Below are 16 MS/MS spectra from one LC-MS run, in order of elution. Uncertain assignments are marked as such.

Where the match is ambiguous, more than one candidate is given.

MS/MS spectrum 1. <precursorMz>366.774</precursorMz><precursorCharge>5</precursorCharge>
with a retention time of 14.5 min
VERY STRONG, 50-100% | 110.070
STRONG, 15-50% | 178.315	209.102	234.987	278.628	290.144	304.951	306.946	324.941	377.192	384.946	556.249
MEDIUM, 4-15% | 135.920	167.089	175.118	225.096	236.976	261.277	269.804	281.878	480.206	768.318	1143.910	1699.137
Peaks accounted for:
* 175.118 = y1
* 290.144 = y2
* 556.249 = y4
* 278.628 = y4++
* 768.318 = y6
* 209.102 = b2
* 377.192 = b4
* 225.096 = int. SH
* 110.070 = imm(H)
Rank 1: HAPAHPSHLNPDHEDR
Conf.: 90%
Other possibilities: none found
Explained intensity: 50%

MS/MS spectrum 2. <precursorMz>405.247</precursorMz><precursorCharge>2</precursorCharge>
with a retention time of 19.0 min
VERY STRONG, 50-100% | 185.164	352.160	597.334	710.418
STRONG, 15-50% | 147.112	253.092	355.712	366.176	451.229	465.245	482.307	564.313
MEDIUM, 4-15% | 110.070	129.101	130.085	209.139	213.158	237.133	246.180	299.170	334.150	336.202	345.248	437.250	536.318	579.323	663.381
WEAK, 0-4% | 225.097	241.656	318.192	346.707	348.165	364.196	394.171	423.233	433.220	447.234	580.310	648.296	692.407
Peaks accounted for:
* 147.112 = y1
* 246.180 = y2
* 345.248 = y3
* 482.307 = y4
* 241.656 = y4++
* 597.334 = y5
* 299.170 = y5++
* 710.418 = y6
* 355.712 = y6++
* 213.158 = b2
* 465.245 = b4
* 564.313 = b5
* 663.381 = b6
* 129.101 = y1-H2O
* 130.085 = y1-NH3
* 579.323 = y5-H2O
* 580.310 = y5-NH3
* 692.407 = y6-H2O
* 346.707 = y6-H2O++
* 447.234 = b4-H2O
* 185.164 = a2
* 437.250 = a4
* 536.318 = a5
* 209.139 = int. HV-CO
* 225.097 = int. DH-CO
* 237.133 = int. HV
* 253.092 = int. DH
* 336.202 = int. HVV
* 352.160 = int. DHV
* 366.176 = int. IDH
* 451.229 = int. DHVV
* 110.070 = imm(H)
Rank 1: VIDHVVK
Conf.: 95%
Other possibilities: none found
Explained intensity: 97%

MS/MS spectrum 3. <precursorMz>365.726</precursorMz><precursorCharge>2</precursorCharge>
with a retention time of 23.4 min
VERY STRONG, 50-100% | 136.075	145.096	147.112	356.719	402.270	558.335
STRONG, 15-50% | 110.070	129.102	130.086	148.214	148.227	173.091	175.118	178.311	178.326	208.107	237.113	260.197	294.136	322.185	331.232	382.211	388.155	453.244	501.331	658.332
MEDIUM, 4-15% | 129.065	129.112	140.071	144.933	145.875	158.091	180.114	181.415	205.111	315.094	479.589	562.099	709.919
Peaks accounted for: none made
Rank 1: unknown

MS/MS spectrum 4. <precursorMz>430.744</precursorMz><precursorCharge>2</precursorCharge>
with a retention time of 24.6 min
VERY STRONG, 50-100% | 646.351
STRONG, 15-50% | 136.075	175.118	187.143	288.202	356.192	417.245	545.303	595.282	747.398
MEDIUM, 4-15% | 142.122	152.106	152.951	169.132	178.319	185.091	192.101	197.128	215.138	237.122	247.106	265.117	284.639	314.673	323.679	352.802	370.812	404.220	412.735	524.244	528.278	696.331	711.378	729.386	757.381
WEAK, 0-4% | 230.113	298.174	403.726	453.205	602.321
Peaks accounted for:
* 175.118 = y1
* 288.202 = y2
* 417.245 = y3
* 545.303 = y4
* 646.351 = y5
* 323.679 = y5++
* 747.398 = y6
* 215.138 = b2
* 528.278 = y4-NH3
* 314.673 = y5-H2O++
* 729.386 = y6-H2O
* 197.128 = b2-H2O
* 298.174 = b3-H2O
* 187.143 = a2
* 230.113 = int. TQ
Rank 1: LTTQEIR
Conf.: 98%
Other possibilities: none found
Explained intensity: 56%

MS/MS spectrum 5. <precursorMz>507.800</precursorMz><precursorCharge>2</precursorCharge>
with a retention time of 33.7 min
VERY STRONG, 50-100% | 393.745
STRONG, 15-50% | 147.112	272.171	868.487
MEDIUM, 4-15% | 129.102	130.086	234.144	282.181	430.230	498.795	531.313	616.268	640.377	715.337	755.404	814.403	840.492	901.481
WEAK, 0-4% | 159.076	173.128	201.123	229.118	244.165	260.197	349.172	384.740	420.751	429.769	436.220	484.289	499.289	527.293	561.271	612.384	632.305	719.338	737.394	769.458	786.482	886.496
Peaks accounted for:
* 147.112 = y1
* 260.197 = y2
* 531.313 = y5
* 786.482 = y7
* 393.745 = y7++
* 229.118 = b2
* 484.289 = b4
* 755.404 = b7
* 868.487 = b8
* 129.102 = y1-H2O
* 130.086 = y1-NH3
* 769.458 = y7-NH3
* 384.740 = y7-H2O++
* 737.394 = b7-H2O
* 201.123 = a2
* 840.492 = a8
* 498.795 = precursor-H2O++
* 499.289 = precursor-NH3++
Rank 1: LDVRPSSLK
Conf.: 70%
Other possibilities: none found

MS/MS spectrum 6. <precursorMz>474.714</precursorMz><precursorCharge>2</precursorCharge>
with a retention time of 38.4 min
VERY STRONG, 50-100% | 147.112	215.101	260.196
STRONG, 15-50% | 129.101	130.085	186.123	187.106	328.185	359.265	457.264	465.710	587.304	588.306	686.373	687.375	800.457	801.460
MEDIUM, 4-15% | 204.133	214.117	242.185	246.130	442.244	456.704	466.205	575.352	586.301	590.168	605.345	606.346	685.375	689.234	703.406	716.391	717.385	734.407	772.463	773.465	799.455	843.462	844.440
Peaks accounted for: none made
Rank 1: none found

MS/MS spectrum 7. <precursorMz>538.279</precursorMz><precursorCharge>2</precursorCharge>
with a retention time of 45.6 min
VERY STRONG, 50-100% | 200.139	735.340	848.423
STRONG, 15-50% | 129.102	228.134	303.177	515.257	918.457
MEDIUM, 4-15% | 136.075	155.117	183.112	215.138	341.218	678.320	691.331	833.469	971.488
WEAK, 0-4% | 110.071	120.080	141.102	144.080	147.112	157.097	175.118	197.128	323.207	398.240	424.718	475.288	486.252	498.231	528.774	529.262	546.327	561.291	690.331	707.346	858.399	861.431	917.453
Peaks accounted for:
* 175.118 = y1
* 303.177 = y2
* 515.257 = y4
* 678.320 = y5
* 735.340 = y6
* 848.423 = y7
* 424.718 = y7++
* 228.134 = b2
* 341.218 = b3
* 398.240 = b4
* 498.231 = y4-NH3
* 323.207 = b3-H2O
* 200.139 = a2
* 136.075 = imm(Y)
Rank 1: NILGYPDQR
Conf.: 95%
Other possibilities: none found
Explained intensity: 76%

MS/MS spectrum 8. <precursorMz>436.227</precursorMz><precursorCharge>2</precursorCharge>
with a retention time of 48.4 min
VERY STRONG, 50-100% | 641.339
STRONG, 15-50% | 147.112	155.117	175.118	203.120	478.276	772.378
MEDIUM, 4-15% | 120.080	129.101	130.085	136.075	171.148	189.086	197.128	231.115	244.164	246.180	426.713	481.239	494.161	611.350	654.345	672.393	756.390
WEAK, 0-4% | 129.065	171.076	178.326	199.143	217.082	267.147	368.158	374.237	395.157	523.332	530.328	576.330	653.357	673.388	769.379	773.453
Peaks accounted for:
* 175.118 = y1
* 478.276 = y4
* 641.339 = y5
* 772.378 = y6
* 231.115 = b2
* 203.120 = a2
* 368.158 = int. YGF
* 120.080 = imm(F)
* 136.075 = imm(Y)
Rank 1: VMYGFVR
Conf.: 65%
Other possibilities: none found

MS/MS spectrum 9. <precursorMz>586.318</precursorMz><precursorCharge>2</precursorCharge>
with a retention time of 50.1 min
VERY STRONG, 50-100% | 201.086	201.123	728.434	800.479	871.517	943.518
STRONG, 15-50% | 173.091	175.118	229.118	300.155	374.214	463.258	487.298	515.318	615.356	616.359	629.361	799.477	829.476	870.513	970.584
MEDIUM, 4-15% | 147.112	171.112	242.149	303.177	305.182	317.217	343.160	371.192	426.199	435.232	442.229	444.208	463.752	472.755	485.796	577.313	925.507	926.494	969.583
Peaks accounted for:
* 147.112 = y1
* 305.182 = y3
* 515.318 = y5
* 629.361 = y6
* 728.434 = y7
* 829.476 = y8
* 943.518 = y9
* 229.118 = b2
* 343.160 = b3
* 444.208 = b4
* 925.507 = y9-H2O
* 926.494 = y9-NH3
* 463.258 = y9-H2O++
* 463.752 = y9-NH3++
* 426.199 = b4-H2O
* 201.123 = a2
* 577.313 = precursor-H2O++
* 171.112 = int. LG
Rank 1: DINTVNPLGTK
Conf.: 99%
Other possibilities: none found
Explained intensity: 41%
Probably co-isolated: AEVAALQLAQR, 2+, precursor 585.33. Ions: y1 175.118, b2 201.086, b3 300.155, y2 303.177, b4 371.192, y3 374.214, b5 442.229, y4 487.298, y5 615.356, y7 799.477, y8 870.513, y9 969.583

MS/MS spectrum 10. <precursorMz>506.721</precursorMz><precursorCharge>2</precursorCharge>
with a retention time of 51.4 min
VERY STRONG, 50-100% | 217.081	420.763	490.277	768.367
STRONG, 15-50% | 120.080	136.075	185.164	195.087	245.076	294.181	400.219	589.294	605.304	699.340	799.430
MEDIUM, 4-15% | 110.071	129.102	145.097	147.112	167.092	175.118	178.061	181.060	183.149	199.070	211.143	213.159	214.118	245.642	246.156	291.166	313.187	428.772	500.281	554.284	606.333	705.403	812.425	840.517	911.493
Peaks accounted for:
* 175.118 = y1
* 246.156 = y2
* 490.277 = y4
* 245.642 = y4++
* 605.304 = y5
* 768.367 = y6
* 245.076 = b2
* 217.081 = a2
* 120.080 = imm(F)
* 136.075 = imm(Y)
Rank 1: DEYDPFAR
Conf.: 90%
Other possibilities: none found
Explained intensity: 44%

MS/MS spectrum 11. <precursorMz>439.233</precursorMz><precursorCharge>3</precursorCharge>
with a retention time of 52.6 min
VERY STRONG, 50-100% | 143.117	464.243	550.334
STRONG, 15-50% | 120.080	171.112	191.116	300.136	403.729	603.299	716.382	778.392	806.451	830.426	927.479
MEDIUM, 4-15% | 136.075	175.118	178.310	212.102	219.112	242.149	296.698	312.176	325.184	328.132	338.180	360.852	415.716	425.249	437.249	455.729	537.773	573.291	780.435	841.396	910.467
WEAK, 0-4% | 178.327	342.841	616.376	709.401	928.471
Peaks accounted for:
* 175.118 = y1
* 312.176 = y2
* 603.299 = y4
* 716.382 = y5
* 830.426 = y6
* 415.716 = y6++
* 927.479 = y7
* 464.243 = y7++
* 537.773 = y8++
* 573.291 = y9++
* 171.112 = b2
* 242.149 = b3
* 455.729 = y7-NH3++
* 143.117 = a2
* 191.116 = int. AF-CO
* 212.102 = int. PN
* 219.112 = int. AF
* 325.184 = int. PNL
* 120.080 = imm(F)
* 136.075 = imm(Y)
Rank 1: AVAFPNLYQHR
Conf.: 99%
Other possibilities: none found
Explained intensity: 60%

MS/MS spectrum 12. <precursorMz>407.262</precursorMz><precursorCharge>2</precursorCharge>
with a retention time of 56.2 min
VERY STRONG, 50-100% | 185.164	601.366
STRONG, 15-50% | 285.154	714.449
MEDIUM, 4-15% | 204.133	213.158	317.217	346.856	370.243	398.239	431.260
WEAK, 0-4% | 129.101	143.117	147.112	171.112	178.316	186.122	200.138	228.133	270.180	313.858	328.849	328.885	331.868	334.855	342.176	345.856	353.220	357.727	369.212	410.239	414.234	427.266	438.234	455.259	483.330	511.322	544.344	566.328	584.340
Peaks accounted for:
* 147.112 = y1
* 204.133 = y2
* 317.217 = y3
* 431.260 = y4
* 544.344 = y5
* 601.366 = y6
* 714.449 = y7
* 357.727 = y7++
* 213.158 = b2
* 270.180 = b3
* 129.101 = y1-H2O
* 186.122 = y2-H2O
* 414.234 = y4-NH3
* 584.340 = y6-NH3
* 185.164 = a2
* 143.117 = int. LG-CO
* 171.112 = int. LG
* 200.138 = int. IN-CO
* 228.133 = int. IN
* 285.154 = int. GIN
* 398.239 = int. LGIN
Rank 1: VLGINLGK
Conf.: 98%
Other possibilities: none found
Explained intensity: 86%

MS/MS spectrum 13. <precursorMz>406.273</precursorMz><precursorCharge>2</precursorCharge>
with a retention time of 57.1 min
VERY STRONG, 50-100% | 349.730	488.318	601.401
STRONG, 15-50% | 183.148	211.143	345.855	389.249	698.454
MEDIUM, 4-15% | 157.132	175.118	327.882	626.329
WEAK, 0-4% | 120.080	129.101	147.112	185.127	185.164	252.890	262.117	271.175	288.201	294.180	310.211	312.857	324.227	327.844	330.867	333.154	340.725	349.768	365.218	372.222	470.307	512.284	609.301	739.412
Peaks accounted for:
* 175.118 = y1
* 288.201 = y2
* 389.249 = y3
* 488.318 = y4
* 601.401 = y5
* 698.454 = y6
* 349.730 = y6++
* 211.143 = b2
* 324.227 = b3
* 271.175 = y2-NH3
* 372.222 = y3-NH3
* 470.307 = y4-H2O
* 340.725 = y6-H2O++
* 183.148 = a2
* 310.211 = int. PLV
Rank 1: IPLVTIR
Conf.: 95%
Other possibilities: none found
Explained intensity: 81%

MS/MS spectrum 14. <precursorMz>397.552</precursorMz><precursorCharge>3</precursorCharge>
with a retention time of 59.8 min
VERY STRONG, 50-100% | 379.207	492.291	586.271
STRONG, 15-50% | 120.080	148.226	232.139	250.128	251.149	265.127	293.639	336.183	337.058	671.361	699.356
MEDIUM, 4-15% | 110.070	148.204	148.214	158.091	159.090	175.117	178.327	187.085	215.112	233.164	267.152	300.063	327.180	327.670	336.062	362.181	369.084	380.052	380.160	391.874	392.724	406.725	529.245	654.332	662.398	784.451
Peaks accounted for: none made
Rank 1: none found

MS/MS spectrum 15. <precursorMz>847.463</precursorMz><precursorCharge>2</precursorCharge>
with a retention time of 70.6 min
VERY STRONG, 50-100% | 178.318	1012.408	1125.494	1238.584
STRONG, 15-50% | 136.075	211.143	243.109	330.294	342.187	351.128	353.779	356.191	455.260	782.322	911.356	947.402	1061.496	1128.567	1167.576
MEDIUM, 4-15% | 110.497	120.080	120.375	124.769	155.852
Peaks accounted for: none made
Rank 1: no peptide assigned

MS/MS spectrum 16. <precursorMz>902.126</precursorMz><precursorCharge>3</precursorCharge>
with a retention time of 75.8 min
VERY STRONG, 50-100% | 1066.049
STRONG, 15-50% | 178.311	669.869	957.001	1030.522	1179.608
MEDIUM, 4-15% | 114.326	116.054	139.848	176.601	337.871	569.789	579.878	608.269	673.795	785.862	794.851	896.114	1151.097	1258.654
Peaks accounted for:
* 957.001 = y16++
* 1030.522 = y17++
* 1066.049 = y18++
* 1151.097 = y20++
* 1179.608 = y21++
* 1258.654 = y23++
* 896.114 = precursor-H2O+++
Rank 1: STGTGGIAFNTDTIAHIRPLTFEER
Conf.: 90%
Other possibilities: none found
Explained intensity: 64%

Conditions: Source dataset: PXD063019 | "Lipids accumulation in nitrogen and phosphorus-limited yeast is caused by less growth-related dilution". Species in the dataset: Yarrowia lipolytica and Rhodotorula toruloides. Sample conditions: strain: IFO0880; material: cells; method: label-free data-dependent acquisition, Orbitrap Fusion Lumos. For digestion, trypsin was used. Ion dissociation was performed by HCD.